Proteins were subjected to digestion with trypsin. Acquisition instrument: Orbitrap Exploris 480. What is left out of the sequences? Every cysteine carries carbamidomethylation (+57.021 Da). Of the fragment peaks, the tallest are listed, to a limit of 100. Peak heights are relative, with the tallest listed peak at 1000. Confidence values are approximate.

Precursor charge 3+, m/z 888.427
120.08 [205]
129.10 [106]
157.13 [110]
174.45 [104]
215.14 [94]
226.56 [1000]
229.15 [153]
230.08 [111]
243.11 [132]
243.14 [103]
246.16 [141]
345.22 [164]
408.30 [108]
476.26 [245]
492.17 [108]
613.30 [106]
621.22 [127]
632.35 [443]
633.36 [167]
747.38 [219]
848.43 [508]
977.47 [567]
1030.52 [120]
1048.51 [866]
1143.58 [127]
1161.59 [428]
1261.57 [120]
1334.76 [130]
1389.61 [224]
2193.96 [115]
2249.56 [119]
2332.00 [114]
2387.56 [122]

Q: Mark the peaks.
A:
* 246.16 = y2+ +AR
* 345.22 = y3+ +V
* 476.26 = y4+ +M
* 632.35 = y6+ +GV
* 747.38 = y7+ +D
* 848.43 = y8+ +T
* 977.47 = y9+ +E
* 1048.51 = y10+ +A
* 1161.59 = y11+ +L
* 243.14 = b2+ +IE
* 613.30 = b5+ +NQQ
* 1143.58 = y11-H2O+
* 215.14 = a2+
* 230.08 = internal-DN
* 243.11 = internal-NQ
* 492.17 = internal-DNFD
* 120.08 = imm(F)

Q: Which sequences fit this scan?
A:
1. IENQQGVDNFDEILAETDGVMVAR - 0.99